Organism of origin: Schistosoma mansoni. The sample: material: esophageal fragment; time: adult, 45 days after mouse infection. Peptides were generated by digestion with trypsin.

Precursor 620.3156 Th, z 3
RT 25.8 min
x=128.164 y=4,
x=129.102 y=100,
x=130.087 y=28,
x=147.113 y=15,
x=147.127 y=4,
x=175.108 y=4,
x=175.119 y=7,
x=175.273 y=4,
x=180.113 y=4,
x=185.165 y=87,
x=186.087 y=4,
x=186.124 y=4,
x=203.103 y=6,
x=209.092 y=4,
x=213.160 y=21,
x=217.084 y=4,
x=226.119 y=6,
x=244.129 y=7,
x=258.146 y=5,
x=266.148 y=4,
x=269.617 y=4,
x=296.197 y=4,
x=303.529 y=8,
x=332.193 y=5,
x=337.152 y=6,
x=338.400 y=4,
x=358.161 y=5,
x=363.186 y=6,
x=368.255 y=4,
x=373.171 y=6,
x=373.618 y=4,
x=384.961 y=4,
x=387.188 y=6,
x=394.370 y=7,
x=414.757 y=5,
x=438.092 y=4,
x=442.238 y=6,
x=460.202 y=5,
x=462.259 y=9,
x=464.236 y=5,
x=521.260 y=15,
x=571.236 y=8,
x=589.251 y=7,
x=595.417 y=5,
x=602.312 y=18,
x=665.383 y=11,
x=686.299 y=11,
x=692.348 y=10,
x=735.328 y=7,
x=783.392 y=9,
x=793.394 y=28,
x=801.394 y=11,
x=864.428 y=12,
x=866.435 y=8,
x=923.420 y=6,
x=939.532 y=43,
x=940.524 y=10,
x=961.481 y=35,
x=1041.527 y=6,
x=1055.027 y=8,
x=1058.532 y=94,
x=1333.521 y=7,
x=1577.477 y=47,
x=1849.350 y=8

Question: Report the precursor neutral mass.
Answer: 1857.925 Da, where the mass equals 3 times (m/z − 1.00728).

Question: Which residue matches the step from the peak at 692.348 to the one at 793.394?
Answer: Gap 101.046: threonine (T), residue mass 101.048.

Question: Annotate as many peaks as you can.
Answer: 147.11 y(1), 462.26 y(4), 692.35 y(6), 793.39 y(7), 864.43 y(8), 961.48 y(9), 1058.53 y(10), 213.16 b(2), 801.39 b(7), 129.10 y(1)-H2O, 130.09 y(1)-NH3, 1041.53 y(10)-NH3, 521.26 y(10)-NH3²⁺, 783.39 b(7)-H2O, 185.17 a(2), 175.11 internal TT-CO, 203.10 internal TT, 244.13 internal DK, 266.15 internal PPA, 358.16 internal IED, 373.17 internal EDK, 460.20 internal EDKS

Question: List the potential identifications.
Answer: VIEDKSEPPATTEESVK [very strong, 99%]